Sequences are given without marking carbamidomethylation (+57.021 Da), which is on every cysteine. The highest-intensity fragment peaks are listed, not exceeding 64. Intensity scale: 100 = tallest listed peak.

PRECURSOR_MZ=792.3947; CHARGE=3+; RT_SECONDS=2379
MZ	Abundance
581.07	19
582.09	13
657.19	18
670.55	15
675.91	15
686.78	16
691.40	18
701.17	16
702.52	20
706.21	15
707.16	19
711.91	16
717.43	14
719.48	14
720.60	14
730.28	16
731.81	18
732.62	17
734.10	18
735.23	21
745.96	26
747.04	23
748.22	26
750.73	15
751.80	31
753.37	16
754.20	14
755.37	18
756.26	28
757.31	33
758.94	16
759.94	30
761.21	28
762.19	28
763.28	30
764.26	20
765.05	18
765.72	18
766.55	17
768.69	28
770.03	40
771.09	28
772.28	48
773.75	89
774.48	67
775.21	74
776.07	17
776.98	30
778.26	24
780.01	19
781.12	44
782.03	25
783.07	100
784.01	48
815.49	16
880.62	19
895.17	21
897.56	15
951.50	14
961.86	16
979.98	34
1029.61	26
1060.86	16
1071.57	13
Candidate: not identified

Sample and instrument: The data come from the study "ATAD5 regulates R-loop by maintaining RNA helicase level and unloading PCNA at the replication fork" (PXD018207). The sample derives from Homo sapiens. Sample conditions: strain: HEK293T; material: nuclear extract; extract: Strep-Tactin pull-down. Proteolytic enzyme: trypsin. The instrument was Orbitrap Fusion Lumos, and the fragmentation method was CID. Fragment tolerance: 0.5 m/z.